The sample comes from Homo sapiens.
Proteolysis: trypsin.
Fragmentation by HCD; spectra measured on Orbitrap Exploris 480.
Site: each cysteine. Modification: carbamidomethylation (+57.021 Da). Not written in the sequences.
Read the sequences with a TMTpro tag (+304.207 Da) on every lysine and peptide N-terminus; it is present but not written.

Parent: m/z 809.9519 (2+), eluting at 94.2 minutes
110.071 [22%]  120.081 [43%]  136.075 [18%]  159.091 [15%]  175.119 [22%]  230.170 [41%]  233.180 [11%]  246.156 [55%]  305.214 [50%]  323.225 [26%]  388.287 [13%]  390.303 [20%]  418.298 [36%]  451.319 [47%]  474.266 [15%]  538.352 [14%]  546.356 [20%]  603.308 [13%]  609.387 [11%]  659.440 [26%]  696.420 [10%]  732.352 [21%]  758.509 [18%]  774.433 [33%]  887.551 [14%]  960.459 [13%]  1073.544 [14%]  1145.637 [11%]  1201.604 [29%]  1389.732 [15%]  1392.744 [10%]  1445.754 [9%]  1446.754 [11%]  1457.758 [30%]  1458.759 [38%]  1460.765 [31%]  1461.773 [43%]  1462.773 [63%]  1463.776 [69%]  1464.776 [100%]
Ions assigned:
| m/z | ion |
|---|---|
| 246.156 | y_2 |
| 305.214 | cleaved tag |
| 390.303 | a_1 |
| 418.298 | b_1 |
| 474.266 | y_4 |
| 546.356 | b_2 |
| 603.308 | y_5 |
| 659.440 | b_3 |
| 732.352 | y_6 |
| 758.509 | b_4 |
| 887.551 | b_5 |
| 960.459 | y_8 |
| 1073.544 | y_9 |
| 1145.637 | b_7 |
| 1201.604 | y_10 |
Likeliest peptide: IQLVEEELDRA [99%]
Mods: only the fixed ones | Chemical formula: C64[13C]7H120N16[15N]2O24 | Calculated monoisotopic mass: 1617.8898 Da | Matched intensity: 32% | Backbone bonds with an ion: 8 of 10 | Precursor neutral mass: 1617.889 Da | Stretches of unproven order: L8-D9, R10-A11